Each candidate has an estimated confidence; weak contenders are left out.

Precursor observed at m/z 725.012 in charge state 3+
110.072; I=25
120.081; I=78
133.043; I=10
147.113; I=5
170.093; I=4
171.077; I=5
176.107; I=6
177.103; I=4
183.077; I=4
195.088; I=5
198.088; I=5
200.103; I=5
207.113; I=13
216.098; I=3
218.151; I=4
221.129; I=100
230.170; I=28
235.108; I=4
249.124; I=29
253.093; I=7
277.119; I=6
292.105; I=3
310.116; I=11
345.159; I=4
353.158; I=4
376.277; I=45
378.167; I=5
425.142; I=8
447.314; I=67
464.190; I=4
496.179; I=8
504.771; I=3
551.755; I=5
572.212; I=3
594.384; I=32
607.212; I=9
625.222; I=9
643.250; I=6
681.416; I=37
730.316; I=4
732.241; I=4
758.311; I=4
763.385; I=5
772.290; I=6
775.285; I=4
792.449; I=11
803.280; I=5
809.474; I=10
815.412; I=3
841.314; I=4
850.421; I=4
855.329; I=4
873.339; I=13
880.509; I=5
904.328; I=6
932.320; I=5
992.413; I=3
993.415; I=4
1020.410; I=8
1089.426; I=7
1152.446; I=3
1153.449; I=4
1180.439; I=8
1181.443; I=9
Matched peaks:
376.277 → y1+
447.314 → y2+
594.384 → y3+
681.416 → y4+
809.474 → y5+
880.509 → y6+
249.124 → b2+
378.167 → b3+
758.311 → b7+
873.339 → b8+
1020.410 → b9+
1180.439 → b10+
792.449 → y5-NH3+
855.329 → b8-H2O+
221.129 → a2+
730.316 → a7+
992.413 → a9+
1152.446 → a10+
195.088 → int(GH)
198.088 → int(QS-H2O)
200.103 → int(AQ)
207.113 → int(SF-CO)
216.098 → int(QS)
235.108 → int(SF)
253.093 → int(HD)
277.119 → int(FE)
310.116 → int(DGH)
345.159 → int(C(cam)LA)
425.142 → int(DGHD)
110.072 → Imm-H
120.081 → Imm-F
133.043 → Imm-C(cam)
230.170 → whole tag
993.415 → a9+ isotope
1153.449 → a10+ isotope
1181.443 → b10+ isotope
Possible identities:
  TFEADGHDFC(cam)LAQSFAK(tmt)	0.99
Mods: carbamidomethylation on C10 and a TMT 6/10/11-plex tag on K17
Monoisotopic mass: 2172.0149 Da
Bonds covered: 12 of 16
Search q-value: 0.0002
Residues the ladder does not order: T1-F2, A4-H7

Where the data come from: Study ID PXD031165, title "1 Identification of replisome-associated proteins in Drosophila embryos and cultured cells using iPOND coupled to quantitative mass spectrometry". Sample origin: Drosophila melanogaster. The sample: extract: iPOND streptavidin pull-down of EdU-labelled nascent chromatin; multiplexed conditions: EdU pulse and thymidine chase replicates. The protease here was trypsin. The spectra were recorded with HCD fragmentation.